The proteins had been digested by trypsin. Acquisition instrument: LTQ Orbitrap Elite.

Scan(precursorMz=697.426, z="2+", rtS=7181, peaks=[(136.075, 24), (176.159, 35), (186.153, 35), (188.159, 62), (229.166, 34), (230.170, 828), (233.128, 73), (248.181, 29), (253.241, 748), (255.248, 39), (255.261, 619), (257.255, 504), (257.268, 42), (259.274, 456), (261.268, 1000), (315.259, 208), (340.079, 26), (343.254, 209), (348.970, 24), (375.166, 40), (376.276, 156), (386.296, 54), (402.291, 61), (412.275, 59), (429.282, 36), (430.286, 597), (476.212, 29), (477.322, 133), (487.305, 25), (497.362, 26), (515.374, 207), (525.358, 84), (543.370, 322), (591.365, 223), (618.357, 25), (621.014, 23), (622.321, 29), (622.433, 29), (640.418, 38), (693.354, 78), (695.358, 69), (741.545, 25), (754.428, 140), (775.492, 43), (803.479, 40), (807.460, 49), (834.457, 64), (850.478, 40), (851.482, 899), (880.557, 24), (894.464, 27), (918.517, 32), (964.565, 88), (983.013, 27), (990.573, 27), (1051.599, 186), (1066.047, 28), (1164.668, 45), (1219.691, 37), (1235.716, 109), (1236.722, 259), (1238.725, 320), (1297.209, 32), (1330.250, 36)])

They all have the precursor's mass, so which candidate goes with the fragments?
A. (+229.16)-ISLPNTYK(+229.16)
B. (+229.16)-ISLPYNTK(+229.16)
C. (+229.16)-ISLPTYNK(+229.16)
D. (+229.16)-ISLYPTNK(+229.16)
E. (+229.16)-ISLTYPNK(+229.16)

Best fit: B
Matched b and y fragment ions: 9 for A, 12 for B, 9 for C, 9 for D and 7 for E.

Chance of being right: 0.99
Explained peaks:
mz,ion
376.276,y1
477.322,y2
591.365,y3
754.428,y4
851.482,y5
964.565,y6
1051.599,y7
343.254,b1
430.286,b2
543.370,b3
640.418,b4
803.479,b5
834.457,y5-NH3
412.275,b2-H2O
525.358,b3-H2O
315.259,a1
402.291,a2
515.374,a3
775.492,a5
375.166,internal PYN
476.212,internal PYNT
136.075,imm Y
230.170,whole tag